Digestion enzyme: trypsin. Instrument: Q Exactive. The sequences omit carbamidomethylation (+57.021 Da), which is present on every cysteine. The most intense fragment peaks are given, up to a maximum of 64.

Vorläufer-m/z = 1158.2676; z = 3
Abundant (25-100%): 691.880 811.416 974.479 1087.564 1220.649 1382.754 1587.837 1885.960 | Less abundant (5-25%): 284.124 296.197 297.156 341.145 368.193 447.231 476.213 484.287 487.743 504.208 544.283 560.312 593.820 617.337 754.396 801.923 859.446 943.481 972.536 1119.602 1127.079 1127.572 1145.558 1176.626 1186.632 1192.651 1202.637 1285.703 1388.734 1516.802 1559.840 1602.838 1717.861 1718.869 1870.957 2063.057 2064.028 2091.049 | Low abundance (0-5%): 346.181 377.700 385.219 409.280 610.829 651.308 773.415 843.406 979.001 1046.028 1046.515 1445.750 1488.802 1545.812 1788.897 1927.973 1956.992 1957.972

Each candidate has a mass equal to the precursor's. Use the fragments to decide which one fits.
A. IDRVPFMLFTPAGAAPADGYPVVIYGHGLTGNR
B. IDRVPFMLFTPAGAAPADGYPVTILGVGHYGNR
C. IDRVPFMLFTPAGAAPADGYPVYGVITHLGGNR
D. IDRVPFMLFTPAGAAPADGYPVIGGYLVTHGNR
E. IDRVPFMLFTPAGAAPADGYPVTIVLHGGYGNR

IDRVPFMLFTPAGAAPADGYPVVIYGHGLTGNR, choice A. Ion matches (b and y): 42 for A, 33 for B, 35 for C, 33 for D and 33 for E.

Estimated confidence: very high, 99%
Ions assigned: 1382.754 = y13, 1587.837 = b15, 691.880 = y13++, 974.479 = y9, 1220.649 = b10, 1087.564 = y10, 1885.960 = y18, 811.416 = y8, 1186.632 = y11, 2091.049 = b20, 943.481 = y18++, 617.337 = y6, 1119.602 = b9, 296.197 = internal-PVV, 1559.840 = a15, 972.536 = b8, 1602.838 = y15, 1516.802 = b14, 284.124 = internal-PAD, 504.208 = internal-PADGY, 368.193 = b3-NH3, 1870.957 = b18, 754.396 = y7, 341.145 = internal-PADG, 297.156 = internal-PAGA, 1285.703 = y12, 859.446 = b7, 1127.572 = y23++ 13C, 593.820 = y11++, 487.743 = y9++, 484.287 = b4, 447.231 = y4, 1718.869 = y16 13C, 801.923 = y15++, 1202.637 = b10-H2O, 560.312 = y5, 1192.651 = a10, 1127.079 = y23++, 544.283 = y10++, 1717.861 = y16, 1388.734 = b12, 409.280 = internal-PVVI, 610.829 = b10++, 1927.973 = b19, 1545.812 = y14, 1488.802 = a14, 1445.750 = b13, 377.700 = y7++, 773.415 = y14++, 1046.028 = b20++, 979.001 = y19++, 385.219 = b3, 346.181 = y3, 1956.992 = y19, 1788.897 = y17